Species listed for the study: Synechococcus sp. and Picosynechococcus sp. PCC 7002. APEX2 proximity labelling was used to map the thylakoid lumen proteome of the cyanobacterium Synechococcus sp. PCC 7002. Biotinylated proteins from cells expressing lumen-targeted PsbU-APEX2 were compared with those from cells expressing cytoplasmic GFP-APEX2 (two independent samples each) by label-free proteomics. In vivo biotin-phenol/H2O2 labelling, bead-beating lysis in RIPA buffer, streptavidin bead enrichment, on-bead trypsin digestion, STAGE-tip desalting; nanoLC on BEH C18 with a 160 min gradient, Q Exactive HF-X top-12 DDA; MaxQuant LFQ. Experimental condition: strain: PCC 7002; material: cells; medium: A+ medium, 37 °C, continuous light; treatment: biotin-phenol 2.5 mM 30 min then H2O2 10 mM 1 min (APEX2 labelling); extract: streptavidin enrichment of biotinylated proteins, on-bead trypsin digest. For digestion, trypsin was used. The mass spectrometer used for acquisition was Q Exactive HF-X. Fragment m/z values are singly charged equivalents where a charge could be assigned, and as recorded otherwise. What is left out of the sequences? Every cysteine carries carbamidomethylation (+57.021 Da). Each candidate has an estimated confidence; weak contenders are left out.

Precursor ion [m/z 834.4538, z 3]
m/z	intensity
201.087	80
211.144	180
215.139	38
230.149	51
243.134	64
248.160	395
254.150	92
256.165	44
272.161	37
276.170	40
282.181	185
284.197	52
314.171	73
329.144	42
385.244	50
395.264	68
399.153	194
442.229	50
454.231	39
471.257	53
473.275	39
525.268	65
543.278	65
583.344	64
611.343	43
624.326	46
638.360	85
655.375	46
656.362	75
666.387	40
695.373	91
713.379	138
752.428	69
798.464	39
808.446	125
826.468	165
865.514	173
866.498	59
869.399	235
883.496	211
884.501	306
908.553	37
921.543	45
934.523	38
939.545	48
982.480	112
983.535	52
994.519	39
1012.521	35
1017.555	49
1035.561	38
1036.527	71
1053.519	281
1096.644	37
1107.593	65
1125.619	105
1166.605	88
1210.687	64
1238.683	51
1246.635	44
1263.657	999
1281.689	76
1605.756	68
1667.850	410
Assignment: no confident match